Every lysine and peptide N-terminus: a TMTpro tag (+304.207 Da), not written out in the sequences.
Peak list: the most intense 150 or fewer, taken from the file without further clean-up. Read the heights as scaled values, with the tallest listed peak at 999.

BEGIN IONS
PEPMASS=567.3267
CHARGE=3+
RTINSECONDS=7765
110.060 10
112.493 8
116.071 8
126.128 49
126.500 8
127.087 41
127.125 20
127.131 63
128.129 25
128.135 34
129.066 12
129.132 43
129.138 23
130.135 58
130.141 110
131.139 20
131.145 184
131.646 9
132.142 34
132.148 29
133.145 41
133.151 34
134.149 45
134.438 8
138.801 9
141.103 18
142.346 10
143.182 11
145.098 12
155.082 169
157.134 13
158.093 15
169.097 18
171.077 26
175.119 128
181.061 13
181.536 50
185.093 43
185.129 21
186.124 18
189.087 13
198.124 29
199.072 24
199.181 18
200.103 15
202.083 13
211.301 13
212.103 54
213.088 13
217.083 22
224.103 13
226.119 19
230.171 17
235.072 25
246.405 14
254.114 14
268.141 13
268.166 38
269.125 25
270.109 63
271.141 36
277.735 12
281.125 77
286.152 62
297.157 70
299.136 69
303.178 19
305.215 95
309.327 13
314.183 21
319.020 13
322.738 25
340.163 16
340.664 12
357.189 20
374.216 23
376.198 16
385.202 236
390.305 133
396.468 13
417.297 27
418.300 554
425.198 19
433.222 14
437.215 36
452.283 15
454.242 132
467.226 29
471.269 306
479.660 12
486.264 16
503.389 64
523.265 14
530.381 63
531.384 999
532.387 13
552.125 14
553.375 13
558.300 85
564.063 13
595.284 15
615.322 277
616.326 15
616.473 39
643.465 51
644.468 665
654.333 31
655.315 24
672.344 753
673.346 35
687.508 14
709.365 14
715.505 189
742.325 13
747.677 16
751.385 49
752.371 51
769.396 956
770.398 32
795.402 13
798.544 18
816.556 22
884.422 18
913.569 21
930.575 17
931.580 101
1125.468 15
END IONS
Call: LLLATDPGGSPAQR (99%)
Mods: only the fixed ones
Chemical formula: C68[13C]7H127N19[15N]2O23
Precursor error: -0.4 ppm
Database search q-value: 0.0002
Stretches of unproven order: none
Ions assigned: 531.384 [b2] | 769.396 [y8] | 672.344 [y7] | 644.468 [b3] | 418.300 [b1] | 471.269 [y4] | 615.322 [y6] | 385.202 [y8 2+] | 715.505 [b4] | 131.145 [tag reporter] | 155.082 [internal PG] | 390.305 [a1] | 454.242 [y4-NH3] | 175.119 [y1] | 130.141 [tag reporter] | 931.580 [b6] | 305.215 [whole tag] | 558.300 [y5] | 297.157 [internal PAQ] | 299.136 [internal PGGS] | 503.389 [a2] | 270.109 [internal DPG] | 127.131 [tag reporter] | 286.152 [y2-NH3] | 130.135 [tag reporter] | 212.103 [internal PGG] | 752.371 [y8-NH3] | 751.385 [y8-H2O] | 126.128 [tag reporter] | 134.149 [tag reporter] | 129.132 [tag reporter] | 185.093 [internal SP] | 127.087 [internal PG-CO] | 133.145 [tag reporter] | 616.473 [a3] | 271.141 [y5-NH3 2+] | 673.346 [y7 iso1] | 133.151 [tag reporter] | 132.142 [tag reporter] | 128.135 [tag reporter] | 770.398 [y8 iso1] | 654.333 [y7-H2O] | 132.148 [tag reporter] | 467.226 [internal PGGSPA] | 128.129 [tag reporter] | 199.072 [internal TD-H2O] | 655.315 [y7-NH3] | 129.138 [tag reporter] | 374.216 [y3] | 217.083 [internal TD] | 816.556 [b5] | 185.129 [internal LA] | 913.569 [b6-H2O] | 131.139 [tag reporter] | 127.125 [tag reporter] | 357.189 [y3-NH3] | 303.178 [y2] | 169.097 [internal PA] | 798.544 [b5-H2O] | 141.103 [internal PA-CO] | 884.422 [y9] | 376.198 [y8-H2O 2+] | 616.326 [y6 iso1] | 158.093 [y1-NH3] | 200.103 [internal AQ] | 687.508 [a4] | 202.083 [internal GGS] | 532.387 [b2 iso1] | 189.087 [internal TD-CO] | 213.088 [internal DP] | 157.134 [internal LA-CO]

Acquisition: The sample was sourced from Mus musculus. The sample: strain: Ts65Dn x B6C3F1 offspring; material: cerebral cortex synaptic fraction; extract: Triton-insoluble synaptic fraction. The proteins were cleaved with trypsin. The instrument was Orbitrap Fusion.